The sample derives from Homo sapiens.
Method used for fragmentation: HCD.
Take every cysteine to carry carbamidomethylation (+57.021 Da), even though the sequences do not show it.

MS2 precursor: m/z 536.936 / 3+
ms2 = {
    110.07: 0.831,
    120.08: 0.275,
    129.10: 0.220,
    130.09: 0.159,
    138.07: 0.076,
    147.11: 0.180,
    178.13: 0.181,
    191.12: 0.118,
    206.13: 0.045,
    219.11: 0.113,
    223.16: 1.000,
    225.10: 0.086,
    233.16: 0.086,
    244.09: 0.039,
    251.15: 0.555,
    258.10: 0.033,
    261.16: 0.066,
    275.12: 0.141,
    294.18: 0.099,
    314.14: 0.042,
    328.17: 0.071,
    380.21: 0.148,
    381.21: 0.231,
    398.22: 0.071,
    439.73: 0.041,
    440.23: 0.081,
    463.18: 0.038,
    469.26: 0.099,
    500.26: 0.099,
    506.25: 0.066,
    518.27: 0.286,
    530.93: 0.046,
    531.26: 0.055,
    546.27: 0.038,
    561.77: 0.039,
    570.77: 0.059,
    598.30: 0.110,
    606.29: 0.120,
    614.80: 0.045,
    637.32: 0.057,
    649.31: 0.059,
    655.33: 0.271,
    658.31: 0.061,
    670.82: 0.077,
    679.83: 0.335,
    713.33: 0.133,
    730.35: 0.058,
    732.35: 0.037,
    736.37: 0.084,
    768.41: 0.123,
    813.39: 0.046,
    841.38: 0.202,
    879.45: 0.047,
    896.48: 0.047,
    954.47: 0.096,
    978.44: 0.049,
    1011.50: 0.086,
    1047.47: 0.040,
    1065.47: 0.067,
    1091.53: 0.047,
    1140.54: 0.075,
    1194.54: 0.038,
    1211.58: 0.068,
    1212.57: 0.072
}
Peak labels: 147.11 y1, 294.18 y2, 381.21 y3, 518.27 y4, 655.33 y5, 328.17 y5^2, 768.41 y6, 896.48 y7, 1011.50 y8, 506.25 y8^2, 1140.54 y9, 570.77 y9^2, 1211.58 y10, 606.29 y10^2, 679.83 y11^2, 736.37 y12^2, 251.15 b2, 398.22 b3, 469.26 b4, 598.30 b5, 713.33 b6, 841.38 b7, 954.47 b8, 1091.53 b9, 546.27 b9^2, 614.80 b10^2, 658.31 b11^2, 129.10 y1-18, 130.09 y1-17, 500.26 y4-18, 637.32 y5-18, 879.45 y7-17, 439.73 y7-18^2, 440.23 y7-17^2, 561.77 y9-18^2, 670.82 y11-18^2, 380.21 b3-18, 649.31 b11-18^2, 223.16 a2, 813.39 a7, 530.93 precursor-18^3, 531.26 precursor-17^3, 191.12 int. FA-28, 219.11 int. FA, 225.10 int. HS, 233.16 int. IF-28, 244.09 int. DQ, 261.16 int. IF, 275.12 int. HH, 463.18 int. FAED, 110.07 imm H, 120.08 imm F, 1212.57 y10 13C
Top hit: HIFAEDQLHHSFK
Confidence: very high, 99%
Modified residues: none; Chemical formula: C74H105N21O20; Monoisotopic mass: 1607.7845 Da; Matched intensity: 92%; Cleavages seen: 12 of 12; Protein: Glucoside xylosyltransferase 1 (GXYLT1, Q4G148); Protein positions: 148-160; Species: Homo sapiens; Precursor neutral mass: 1607.786 Da